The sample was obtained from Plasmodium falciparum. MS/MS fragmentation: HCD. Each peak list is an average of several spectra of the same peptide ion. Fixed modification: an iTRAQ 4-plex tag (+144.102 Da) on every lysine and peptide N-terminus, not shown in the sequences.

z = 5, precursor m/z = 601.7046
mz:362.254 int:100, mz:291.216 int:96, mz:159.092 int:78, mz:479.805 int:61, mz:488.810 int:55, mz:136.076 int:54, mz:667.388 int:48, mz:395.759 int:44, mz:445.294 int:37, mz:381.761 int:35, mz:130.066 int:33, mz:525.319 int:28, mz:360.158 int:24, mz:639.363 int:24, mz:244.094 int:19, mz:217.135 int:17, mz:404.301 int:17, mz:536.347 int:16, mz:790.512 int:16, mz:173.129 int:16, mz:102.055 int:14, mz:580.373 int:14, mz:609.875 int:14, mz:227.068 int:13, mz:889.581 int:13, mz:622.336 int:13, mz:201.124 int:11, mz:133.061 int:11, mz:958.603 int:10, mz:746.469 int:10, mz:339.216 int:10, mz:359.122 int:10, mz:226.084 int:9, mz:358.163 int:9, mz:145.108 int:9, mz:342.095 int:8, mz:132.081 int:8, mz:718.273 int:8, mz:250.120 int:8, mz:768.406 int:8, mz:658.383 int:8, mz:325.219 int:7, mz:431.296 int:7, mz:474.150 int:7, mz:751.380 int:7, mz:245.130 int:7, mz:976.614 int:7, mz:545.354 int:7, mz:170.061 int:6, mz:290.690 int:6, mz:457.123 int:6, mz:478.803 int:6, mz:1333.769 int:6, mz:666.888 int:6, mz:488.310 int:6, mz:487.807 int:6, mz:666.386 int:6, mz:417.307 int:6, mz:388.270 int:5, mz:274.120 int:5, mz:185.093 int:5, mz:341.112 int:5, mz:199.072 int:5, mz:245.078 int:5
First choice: KYPIVSIEDPFDQDDWENYAK [confident, 99%]
Modifications: only the fixed ones; Calculated monoisotopic mass: 3003.4867 Da; Backbone bonds with an ion: 14 of 20; Order taken from the database: P10-W16
Matched peaks: 291.22 is y(1) +K | 362.25 is y(2) +A | 525.32 is y(3) +Y | 639.36 is y(4) +N | 768.41 is y(5) +E | 417.31 is b(1) +K | 580.37 is b(2) +Y | 290.69 is b(2)^2 | 339.22 is b(3)^2 +P | 790.51 is b(4) +I | 395.76 is b(4)^2 | 889.58 is b(5) +V | 445.29 is b(5)^2 | 976.61 is b(6) +S | 488.81 is b(6)^2 | 545.35 is b(7)^2 +I | 609.88 is b(8)^2 +E | 1333.77 is b(9) +D | 667.39 is b(9)^2 | 622.34 is y(4)-NH3 | 751.38 is y(5)-NH3 | 958.60 is b(6)-H2O | 479.81 is b(6)-H2O^2 | 536.35 is b(7)-H2O^2 | 658.38 is b(9)-H2O^2 | 173.13 is internal-SI-CO | 201.12 is internal-SI | 217.14 is internal-PF-CO | 227.07 is internal-ED-H2O | 244.09 is internal-DQ | 245.08 is internal-ED | 245.13 is internal-PF | 358.16 is internal-IED | 359.12 is internal-DQD | 360.16 is internal-DPF | 474.15 is internal-DQDD | 718.27 is internal-PFDQDD | 102.06 is Imm-E | 136.08 is Imm-Y | 159.09 is Imm-W | 145.11 is cleaved tag